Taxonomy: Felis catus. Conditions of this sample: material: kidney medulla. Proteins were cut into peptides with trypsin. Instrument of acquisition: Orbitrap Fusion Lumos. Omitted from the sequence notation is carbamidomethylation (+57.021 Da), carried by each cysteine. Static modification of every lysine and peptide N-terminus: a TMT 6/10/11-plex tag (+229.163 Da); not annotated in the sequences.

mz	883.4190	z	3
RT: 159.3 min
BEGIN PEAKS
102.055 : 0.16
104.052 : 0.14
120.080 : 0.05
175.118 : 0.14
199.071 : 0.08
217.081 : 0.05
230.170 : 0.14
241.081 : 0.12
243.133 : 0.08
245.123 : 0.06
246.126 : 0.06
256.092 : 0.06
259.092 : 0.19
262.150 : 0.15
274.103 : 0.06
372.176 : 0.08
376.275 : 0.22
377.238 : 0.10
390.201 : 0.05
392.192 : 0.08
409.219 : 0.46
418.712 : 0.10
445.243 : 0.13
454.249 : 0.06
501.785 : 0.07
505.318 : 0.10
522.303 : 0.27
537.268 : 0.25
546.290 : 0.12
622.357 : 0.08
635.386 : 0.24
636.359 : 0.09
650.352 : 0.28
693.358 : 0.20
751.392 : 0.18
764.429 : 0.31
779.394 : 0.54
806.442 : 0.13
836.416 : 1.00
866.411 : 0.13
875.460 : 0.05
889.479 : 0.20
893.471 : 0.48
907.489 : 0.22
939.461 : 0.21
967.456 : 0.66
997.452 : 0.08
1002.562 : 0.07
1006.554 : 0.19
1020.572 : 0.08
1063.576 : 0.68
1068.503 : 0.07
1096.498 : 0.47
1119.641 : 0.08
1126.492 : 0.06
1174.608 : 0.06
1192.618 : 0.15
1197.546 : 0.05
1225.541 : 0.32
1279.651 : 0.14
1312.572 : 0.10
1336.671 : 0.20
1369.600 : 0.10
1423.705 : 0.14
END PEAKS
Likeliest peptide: FCLEGMEESGSEGLEELIFSR
How sure: confident, 99%
Mods: only the fixed ones
Monoisotopic mass: 2647.2349 Da
Precursor mass error: +0.1 ppm
Matched intensity: 79%
Protein match: Cytosolic non-specific dipeptidase (CNDP2, A0ABI7X4T6)
Protein's organism: Felis catus
Precursor neutral mass: 2647.235 Da
Residues whose order the peaks leave open: none
Peak annotations: {"102.055": "imm(E)", "104.052": "imm(M)", "120.080": "imm(F)", "175.118": "y1", "199.071": "internal ES-H2O", "217.081": "internal ES", "230.170": "tag ion", "241.081": "internal EE-H2O", "243.133": "internal LE", "245.123": "y2-NH3", "256.092": "internal ESG-H2O", "259.092": "internal EE", "262.150": "y2", "274.103": "internal ESG", "372.176": "internal LEE", "377.238": "b1", "392.192": "y3-NH3", "409.219": "y3", "522.303": "y4", "537.268": "b2", "622.357": "a3", "635.386": "y5", "650.352": "b3", "764.429": "y6", "779.394": "b4", "836.416": "b5", "875.460": "y7-H2O", "893.471": "y7", "939.461": "a6", "967.456": "b6", "1006.554": "y8", "1063.576": "y9", "1068.503": "a7", "1096.498": "b7", "1174.608": "y10-H2O", "1192.618": "y10", "1197.546": "a8", "1225.541": "b8", "1279.651": "y11", "1312.572": "b9", "1336.671": "y12", "1369.600": "b10", "1423.705": "y13"}